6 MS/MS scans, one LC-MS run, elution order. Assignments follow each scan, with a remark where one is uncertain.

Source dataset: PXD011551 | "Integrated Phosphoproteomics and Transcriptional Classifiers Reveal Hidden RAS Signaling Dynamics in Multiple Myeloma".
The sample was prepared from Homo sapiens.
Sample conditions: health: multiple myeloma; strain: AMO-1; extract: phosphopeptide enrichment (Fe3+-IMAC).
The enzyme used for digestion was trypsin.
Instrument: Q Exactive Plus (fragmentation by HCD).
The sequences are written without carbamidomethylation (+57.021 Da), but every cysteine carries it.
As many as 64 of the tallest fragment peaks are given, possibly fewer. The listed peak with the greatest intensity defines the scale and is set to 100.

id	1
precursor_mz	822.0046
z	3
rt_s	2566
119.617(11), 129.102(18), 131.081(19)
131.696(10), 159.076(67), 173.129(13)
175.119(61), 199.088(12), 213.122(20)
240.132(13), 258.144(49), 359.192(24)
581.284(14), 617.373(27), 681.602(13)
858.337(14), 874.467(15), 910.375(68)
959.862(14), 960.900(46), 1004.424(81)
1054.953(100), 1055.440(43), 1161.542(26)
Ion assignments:
131.08: a(2)
159.08: b(2)
175.12: y(1)
240.13: b(3)-H2O
258.14: b(3)
359.19: b(4)
581.28: y(10)^2
617.37: y(5)
858.34: y(14)^2
874.47: y(7)
910.38: y(16)-H3PO4^2
960.90: y(17)-H3PO4^2
1004.42: y(18)-H3PO4^2
1054.95: y(19)-H3PO4^2
1161.54: y(10)
Putative IDs:
#1 TGVTSTSDS(+79.97)EEEGDDQEGEKKR: likely, 80%
#2 TGVTSTS(+79.97)DSEEEGDDQEGEKKR: long shot, 5%
These differ only in where the modification sits.

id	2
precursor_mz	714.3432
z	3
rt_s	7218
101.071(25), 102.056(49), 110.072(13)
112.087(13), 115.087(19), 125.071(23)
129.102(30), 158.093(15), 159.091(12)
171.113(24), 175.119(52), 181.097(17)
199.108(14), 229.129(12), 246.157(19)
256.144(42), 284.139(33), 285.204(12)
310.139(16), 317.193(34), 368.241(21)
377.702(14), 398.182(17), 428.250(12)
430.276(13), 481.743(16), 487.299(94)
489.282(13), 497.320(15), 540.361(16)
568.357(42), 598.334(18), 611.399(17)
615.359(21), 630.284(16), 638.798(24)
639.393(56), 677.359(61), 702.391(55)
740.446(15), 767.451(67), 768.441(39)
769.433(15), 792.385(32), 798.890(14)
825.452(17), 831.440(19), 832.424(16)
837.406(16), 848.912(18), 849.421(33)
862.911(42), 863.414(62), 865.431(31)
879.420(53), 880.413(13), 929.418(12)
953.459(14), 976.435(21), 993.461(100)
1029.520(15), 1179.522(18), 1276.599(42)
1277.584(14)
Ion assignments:
101.07: imm(Q)
112.09: imm(R-NH3)
158.09: y(1)-NH3
159.09: imm(W)
175.12: y(1)
285.20: b(2)
368.24: b(3)-H3PO4
398.18: PWN internal
481.74: b(8)^2
489.28: y(4)
630.28: y(11)-NH3^2
638.80: y(11)^2
639.39: b(6)-H3PO4
677.36: y(6)
767.45: b(7)-H3PO4
792.39: y(7)
865.43: b(7)
879.42: y(8)
976.44: y(9)-NH3
993.46: y(9)
1276.60: y(11)
Putative IDs:
#1 RKT(+79.97)GTLQPWNSDSTLNSR: toss-up, 50%
#2 RKTGT(+79.97)LQPWNSDSTLNSR: toss-up, 45%
These differ only in where the modification sits.

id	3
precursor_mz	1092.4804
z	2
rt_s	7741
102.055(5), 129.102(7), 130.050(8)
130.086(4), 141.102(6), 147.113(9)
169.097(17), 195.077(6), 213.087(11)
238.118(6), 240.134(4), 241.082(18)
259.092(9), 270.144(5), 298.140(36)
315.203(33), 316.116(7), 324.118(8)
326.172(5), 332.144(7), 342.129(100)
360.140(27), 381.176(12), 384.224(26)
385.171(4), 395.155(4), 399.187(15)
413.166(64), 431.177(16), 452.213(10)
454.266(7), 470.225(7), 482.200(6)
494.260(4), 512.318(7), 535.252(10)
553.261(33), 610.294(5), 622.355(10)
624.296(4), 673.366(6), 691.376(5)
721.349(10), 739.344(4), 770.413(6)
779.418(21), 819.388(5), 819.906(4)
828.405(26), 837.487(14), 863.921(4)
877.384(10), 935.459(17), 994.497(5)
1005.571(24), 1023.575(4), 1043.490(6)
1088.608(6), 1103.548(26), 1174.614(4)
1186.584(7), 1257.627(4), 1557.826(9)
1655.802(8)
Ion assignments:
102.06: a(1)
129.10: y(1)-H2O
130.05: b(1)
130.09: y(1)-NH3
141.10: AP-CO internal
147.11: y(1)
169.10: AP internal
240.13: APA internal
241.08: b(2)-H2O
259.09: b(2)
270.14: TAP internal
298.14: PAE internal
315.20: y(3)
326.17: PVE internal
332.14: a(3)
342.13: b(3)-H2O
360.14: b(3)
384.22: y(4)-H3PO4
399.19: ETAP internal
413.17: b(4)-H2O
431.18: b(4)
454.27: PVEK internal
470.23: PAETA internal
482.20: y(4)
494.26: PAPVE internal
512.32: y(5)-H3PO4
610.29: y(5)
622.36: PAPVEK internal
739.34: y(6)
828.41: y(16)-H3PO4^2
837.49: y(8)-H3PO4
863.92: y(17)-H3PO4^2
935.46: y(8)
1005.57: y(10)-H3PO4
1043.49: prec-H3PO4^2
1103.55: y(10)
1186.58: y(11)-H3PO4
1257.63: y(12)-H3PO4
1655.80: y(16)-H3PO4
Putative IDs:
#1 (+42.01)-SETAPAETAT(+79.97)PAPVEKS(+79.97)PAK: very likely, 95%
Elemental formula: C87H144N22O39P2 | Error: +1.2 ppm | Residues the ladder does not order: P5-T10, P11-A12, P13-V14, P18-A19

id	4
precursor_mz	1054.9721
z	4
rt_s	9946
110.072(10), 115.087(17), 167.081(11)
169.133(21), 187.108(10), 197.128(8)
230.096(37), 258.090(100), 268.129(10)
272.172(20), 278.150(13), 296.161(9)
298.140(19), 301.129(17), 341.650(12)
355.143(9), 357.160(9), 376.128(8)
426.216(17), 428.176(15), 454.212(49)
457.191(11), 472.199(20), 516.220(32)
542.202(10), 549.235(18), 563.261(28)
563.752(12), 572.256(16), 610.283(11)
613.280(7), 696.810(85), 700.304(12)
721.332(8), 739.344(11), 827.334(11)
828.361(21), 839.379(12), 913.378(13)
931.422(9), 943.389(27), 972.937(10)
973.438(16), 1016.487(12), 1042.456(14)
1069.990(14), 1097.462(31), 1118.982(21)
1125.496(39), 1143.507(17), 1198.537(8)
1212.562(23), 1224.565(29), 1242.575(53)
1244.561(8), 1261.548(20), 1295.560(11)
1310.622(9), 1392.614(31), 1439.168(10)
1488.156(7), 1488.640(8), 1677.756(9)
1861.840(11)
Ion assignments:
110.07: imm(H)
169.13: VP-CO internal
197.13: VP internal
230.10: PC-CO internal
258.09: PC internal
272.17: y(2)
278.15: TPP-H2O internal
296.16: TPP internal
301.13: b(2)
341.65: b(6)-H2O^2
355.14: PCP internal
357.16: VPC internal
376.13: PPT(+79.97) internal
428.18: PSQD internal
454.21: VPCP internal
457.19: y(7)^2
472.20: b(8)^2
516.22: b(4)
549.24: y(9)^2
572.26: b(10)^2
613.28: b(5)
696.81: y(12)^2
700.30: b(6)
828.36: b(7)
839.38: y(15)^2
913.38: y(7)
931.42: y(17)^2
943.39: b(8)
972.94: y(18)-H3PO4^2
973.44: y(18)-H3PO4^2 M+1
1042.46: b(9)
1069.99: y(20)-H3PO4^2
1097.46: y(9)
1118.98: y(20)^2
1125.50: b(10)-H2O
1143.51: b(10)
1212.56: y(23)-H3PO4^2
1224.57: b(11)-H2O
1242.58: b(11)
1261.55: y(23)^2
1295.56: y(11)
1310.62: y(25)-H3PO4^2
1392.61: y(12)
1439.17: y(27)-H3PO4^2
1488.16: y(27)^2
1677.76: y(15)
1861.84: y(17)
Putative IDs:
#1 HYTNPSQDVTVPCPVPSTPPT(+79.97)PSPSTPPTPSPSCCHPR: very likely, 95%
Elemental formula: C177H271N50O62PS3 | Error: +2.4 ppm | Residues the ladder does not order: H1-Y2, T3-N4, P12-V15, P16-T18, P19-T21, P22-S23, P24-T26, P28-T29, P30-S31, P32-H36, P37-R38

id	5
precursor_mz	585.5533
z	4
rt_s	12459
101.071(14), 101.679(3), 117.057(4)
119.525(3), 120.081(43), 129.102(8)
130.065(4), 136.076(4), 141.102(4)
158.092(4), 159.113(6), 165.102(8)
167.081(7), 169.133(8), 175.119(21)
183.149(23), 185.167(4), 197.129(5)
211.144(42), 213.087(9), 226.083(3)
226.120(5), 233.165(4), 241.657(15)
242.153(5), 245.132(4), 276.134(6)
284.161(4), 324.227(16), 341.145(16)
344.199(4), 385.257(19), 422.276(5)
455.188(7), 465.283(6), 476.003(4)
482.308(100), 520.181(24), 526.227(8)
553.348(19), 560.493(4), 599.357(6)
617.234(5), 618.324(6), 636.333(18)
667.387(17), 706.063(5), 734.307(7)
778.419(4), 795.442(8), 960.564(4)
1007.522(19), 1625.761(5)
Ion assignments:
101.07: imm(Q)
120.08: imm(F)
158.09: y(1)-NH3
159.11: a(2)
169.13: PV-CO internal
175.12: y(1)
183.15: PL-CO internal
197.13: PV internal
211.14: PL internal
213.09: PD internal
226.12: QP internal
241.66: y(4)^2
276.13: FQ internal
284.16: SPV internal
324.23: PLL internal
341.15: QPD internal
385.26: y(3)
455.19: PDQN internal
465.28: y(4)-NH3
482.31: y(4)
520.18: b(5)-H2O
526.23: PDQNA internal
553.35: y(5)
599.36: PLLFQ internal
617.23: b(6)-H2O
636.33: b(7)-H3PO4
667.39: y(6)
734.31: b(7)
778.42: y(7)-NH3
795.44: y(7)
1007.52: y(9)
Putative IDs:
#1 SVS(+79.97)PSPVPLLFQPDQNAPPIR: toss-up, 50%
#2 S(+79.97)VSPSPVPLLFQPDQNAPPIR: long shot, 20%
#3 SVSPS(+79.97)PVPLLFQPDQNAPPIR: long shot, 15%
These differ only in where the modification sits.

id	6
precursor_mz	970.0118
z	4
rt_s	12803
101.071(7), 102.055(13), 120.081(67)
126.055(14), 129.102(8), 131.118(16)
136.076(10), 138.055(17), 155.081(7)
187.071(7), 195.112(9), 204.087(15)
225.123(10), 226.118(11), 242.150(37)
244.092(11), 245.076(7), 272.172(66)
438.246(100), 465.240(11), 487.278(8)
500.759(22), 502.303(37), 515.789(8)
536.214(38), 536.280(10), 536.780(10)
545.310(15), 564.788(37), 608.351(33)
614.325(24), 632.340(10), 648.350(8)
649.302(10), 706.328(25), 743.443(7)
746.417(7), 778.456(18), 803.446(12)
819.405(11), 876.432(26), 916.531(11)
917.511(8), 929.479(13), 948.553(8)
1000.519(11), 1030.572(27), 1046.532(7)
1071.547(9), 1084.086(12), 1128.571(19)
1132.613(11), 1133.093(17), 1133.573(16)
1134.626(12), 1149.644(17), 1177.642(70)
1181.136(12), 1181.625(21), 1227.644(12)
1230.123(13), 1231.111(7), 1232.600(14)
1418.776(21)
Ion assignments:
101.07: imm(Q)
102.06: imm(E)
120.08: imm(F)
155.08: PG internal
187.07: GE internal
195.11: PP internal
225.12: b(2)-NH3
226.12: QP internal
242.15: b(2)
244.09: GEG internal
272.17: y(2)
438.25: y(4)-H3PO4
502.30: PPPPL internal
536.21: y(4)
545.31: PPPPGV internal
608.35: y(6)-H3PO4
649.30: y(5)
706.33: y(6)
743.44: b(7)
778.46: y(8)-H3PO4
819.41: y(7)
876.43: y(8)
948.55: y(10)-H3PO4
1046.53: y(10)
1084.09: y(24)-H3PO4^2
1132.61: y(25)-H3PO4^2
1134.63: y(12)-H3PO4
1181.14: y(26)-H3PO4^2
1230.12: y(26)^2
1232.60: y(12)
1418.78: b(14)
Putative IDs:
#1 LQPPPPLPFGLGGFPPPPGVSPAEAAGVGEGLGLGLPS(+79.97)PR: very likely, 90%
Elemental formula: C178H275N44O51P | Error: +4.3 ppm | Residues the ladder does not order: L1-Q2, P3-L7, P8-F14, P15-V28, G29-E30, G31-L32, P37-S38, P39-R40